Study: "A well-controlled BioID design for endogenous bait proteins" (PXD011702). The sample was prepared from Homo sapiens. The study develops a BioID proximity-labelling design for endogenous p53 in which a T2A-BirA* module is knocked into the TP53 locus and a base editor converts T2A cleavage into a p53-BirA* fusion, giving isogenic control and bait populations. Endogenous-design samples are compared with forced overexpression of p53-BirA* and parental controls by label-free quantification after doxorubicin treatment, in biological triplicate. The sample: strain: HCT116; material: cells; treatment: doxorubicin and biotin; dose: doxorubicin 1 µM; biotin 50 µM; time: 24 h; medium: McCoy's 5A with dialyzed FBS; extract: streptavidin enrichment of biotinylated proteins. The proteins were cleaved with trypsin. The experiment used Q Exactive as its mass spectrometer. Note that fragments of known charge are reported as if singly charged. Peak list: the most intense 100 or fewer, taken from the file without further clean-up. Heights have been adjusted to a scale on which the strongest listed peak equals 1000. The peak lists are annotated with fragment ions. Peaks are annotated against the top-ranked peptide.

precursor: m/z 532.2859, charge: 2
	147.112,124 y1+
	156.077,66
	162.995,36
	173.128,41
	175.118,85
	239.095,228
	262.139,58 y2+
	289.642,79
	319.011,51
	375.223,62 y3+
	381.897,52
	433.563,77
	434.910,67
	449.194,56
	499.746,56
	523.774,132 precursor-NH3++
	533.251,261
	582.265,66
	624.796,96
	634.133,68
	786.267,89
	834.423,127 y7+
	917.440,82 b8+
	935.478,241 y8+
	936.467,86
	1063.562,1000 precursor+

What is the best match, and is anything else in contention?
KTTQETIDK - almost certain, 99%

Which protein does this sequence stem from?
Adipogenesis regulatory factor (ADIRF, Q15847), residues 48 to 56.

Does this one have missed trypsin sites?
Uncut after K1; total 1.

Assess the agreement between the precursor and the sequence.
We calculate m/z 532.2851, so the error is +1.4 ppm.